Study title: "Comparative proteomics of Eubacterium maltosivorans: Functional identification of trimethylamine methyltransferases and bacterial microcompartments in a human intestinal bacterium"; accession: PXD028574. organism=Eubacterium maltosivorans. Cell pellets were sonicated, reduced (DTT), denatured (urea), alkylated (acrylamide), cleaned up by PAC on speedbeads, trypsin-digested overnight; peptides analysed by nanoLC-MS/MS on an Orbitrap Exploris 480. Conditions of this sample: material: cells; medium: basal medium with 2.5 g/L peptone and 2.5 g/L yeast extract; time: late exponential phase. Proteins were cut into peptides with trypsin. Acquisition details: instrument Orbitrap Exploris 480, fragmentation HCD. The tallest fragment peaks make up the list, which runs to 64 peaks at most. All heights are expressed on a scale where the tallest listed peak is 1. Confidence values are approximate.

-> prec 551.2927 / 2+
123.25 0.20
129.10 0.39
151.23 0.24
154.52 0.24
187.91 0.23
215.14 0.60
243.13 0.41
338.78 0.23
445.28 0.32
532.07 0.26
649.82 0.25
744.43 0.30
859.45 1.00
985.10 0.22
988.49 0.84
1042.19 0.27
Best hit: IEDDALANLK (confidence 90%)
Modified residues: none | Formula: C47H80N12O18 | Calculated monoisotopic mass: 1100.5714 Da | Intensity explained: 64% | Protein: Acyl carrier protein (CPZ25_001310, A0A4P9C3Z9) | Species: Eubacterium maltosivorans | Observed mass: 1100.571 Da | Order not shown by the fragments: D4-L6, A7-K10
Annotated peaks:
y4 445.28
y7 744.43
y8 859.45
y9 988.49
b2 243.13
y1-H2O 129.10
a2 215.14